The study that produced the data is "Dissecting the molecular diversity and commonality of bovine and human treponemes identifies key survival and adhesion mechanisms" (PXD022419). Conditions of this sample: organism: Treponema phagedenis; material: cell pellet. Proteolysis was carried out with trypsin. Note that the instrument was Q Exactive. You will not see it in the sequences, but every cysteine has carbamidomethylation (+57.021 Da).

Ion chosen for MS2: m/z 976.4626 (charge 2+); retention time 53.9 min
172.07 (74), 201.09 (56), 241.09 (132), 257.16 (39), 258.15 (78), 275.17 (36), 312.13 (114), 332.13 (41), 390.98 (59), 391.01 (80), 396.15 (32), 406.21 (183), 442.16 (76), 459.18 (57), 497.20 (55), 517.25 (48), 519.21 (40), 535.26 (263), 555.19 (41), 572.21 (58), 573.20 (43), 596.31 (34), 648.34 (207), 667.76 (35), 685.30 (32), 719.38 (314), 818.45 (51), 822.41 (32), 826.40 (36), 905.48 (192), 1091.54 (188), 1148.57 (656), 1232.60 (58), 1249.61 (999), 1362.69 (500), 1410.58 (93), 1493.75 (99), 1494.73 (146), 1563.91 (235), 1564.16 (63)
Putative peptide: NGSAEMLTGGESVALEMQK (99%)
PTMs: none
Precursor error: +4.1 ppm
Precursor neutral mass: 1950.911 Da
Explained peaks:
275.17 y2
406.21 y3
535.26 y4
648.34 y5
719.38 y6
818.45 y7
905.48 y8
1091.54 y10
1148.57 y11
1249.61 y12
1362.69 y13
1493.75 y14
172.07 b2
459.18 b5
257.16 y2-18
258.15 y2-17
517.25 y4-18
241.09 b3-18
312.13 b4-18
442.16 b5-17
572.21 b6-18
573.20 b6-17
685.30 b7-18
201.09 int AE
332.13 int AEM